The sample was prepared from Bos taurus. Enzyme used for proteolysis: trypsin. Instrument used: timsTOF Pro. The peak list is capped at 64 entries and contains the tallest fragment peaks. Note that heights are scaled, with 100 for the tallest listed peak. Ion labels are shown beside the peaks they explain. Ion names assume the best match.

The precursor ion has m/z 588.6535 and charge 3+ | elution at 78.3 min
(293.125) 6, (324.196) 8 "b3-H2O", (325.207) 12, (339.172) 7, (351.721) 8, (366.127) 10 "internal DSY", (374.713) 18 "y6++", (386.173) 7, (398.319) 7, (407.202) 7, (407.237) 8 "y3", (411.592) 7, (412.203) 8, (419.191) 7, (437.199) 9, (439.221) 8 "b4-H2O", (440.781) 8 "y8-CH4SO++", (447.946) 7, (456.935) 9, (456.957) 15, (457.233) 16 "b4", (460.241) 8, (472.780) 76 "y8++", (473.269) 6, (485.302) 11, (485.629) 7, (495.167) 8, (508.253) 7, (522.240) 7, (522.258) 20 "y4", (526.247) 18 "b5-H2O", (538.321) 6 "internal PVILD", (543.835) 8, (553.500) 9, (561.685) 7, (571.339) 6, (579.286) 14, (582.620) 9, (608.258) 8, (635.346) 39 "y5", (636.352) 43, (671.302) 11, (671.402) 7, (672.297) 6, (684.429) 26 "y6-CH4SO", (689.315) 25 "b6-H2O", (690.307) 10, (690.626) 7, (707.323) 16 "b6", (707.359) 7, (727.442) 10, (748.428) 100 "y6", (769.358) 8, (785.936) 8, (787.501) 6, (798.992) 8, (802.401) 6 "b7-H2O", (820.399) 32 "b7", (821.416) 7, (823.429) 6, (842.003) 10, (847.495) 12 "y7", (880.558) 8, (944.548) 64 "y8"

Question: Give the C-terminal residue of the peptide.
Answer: K, lysine.

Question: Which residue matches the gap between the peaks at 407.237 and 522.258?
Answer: gap=115.021; residue=aspartate (D); residue mass=115.027

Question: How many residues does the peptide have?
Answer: It has 15 residues.

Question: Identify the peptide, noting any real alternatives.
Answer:
- EIVDSYLPVILDM[+15.9949]IK: almost certain

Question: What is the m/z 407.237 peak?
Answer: The peak at m/z 407.237 comes from y3, that is, the last 3 residues (MIK), charge 1+.

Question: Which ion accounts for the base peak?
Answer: m/z 748.428: y6, the last 6 residues (ILDMIK), charge 1+.

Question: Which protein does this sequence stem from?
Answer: Prosaposin (PSAP, P26779), residues 108 to 122.

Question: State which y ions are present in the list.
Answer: y3, y4, y5, y6, y7 and y8.